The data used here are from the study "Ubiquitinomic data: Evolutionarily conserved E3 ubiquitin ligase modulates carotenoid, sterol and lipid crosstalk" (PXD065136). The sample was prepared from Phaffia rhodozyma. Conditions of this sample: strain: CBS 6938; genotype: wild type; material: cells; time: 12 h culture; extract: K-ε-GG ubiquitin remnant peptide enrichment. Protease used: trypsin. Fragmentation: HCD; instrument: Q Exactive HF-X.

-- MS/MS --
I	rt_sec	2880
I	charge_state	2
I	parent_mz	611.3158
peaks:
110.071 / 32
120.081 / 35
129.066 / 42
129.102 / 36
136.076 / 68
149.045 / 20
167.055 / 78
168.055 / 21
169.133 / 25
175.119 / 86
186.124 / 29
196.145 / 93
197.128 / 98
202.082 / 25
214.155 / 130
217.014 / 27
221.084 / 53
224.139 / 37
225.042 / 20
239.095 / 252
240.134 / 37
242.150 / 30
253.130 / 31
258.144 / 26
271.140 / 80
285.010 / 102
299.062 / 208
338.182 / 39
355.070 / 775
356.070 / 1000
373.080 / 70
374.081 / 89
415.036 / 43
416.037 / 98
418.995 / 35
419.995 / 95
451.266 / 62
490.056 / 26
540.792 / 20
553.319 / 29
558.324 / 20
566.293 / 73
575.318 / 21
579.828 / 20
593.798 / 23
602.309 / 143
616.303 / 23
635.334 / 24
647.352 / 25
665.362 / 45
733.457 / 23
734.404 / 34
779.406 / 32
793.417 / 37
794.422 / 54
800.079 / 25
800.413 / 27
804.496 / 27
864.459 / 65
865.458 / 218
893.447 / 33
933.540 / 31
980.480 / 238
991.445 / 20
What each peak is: y1+ = 175.119 | y2+ = 338.182 | y3+ = 451.266 | y4+ = 566.293 | y5+ = 665.362 | y6+ = 779.406 | y7+ = 893.447 | y8+ = 980.480 | b2+ = 242.150 | y5-H2O+ = 647.352 | b2-H2O+ = 224.139 | a2+ = 214.155 | p-H2O++ = 602.309 | immonium Y = 136.076
Top hit: QISNNVDLYR
Confidence: 99%
Molecular formula: C52H84N16O18 | Monoisotopic mass: 1220.6149 Da | Precursor mass error: +1.7 ppm | Intensity explained: 19% | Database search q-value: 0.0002 | Protein match: Multifunctional fusion protein (A0A0F7STK2) | Location: 279-288 | Organism: Phaffia rhodozyma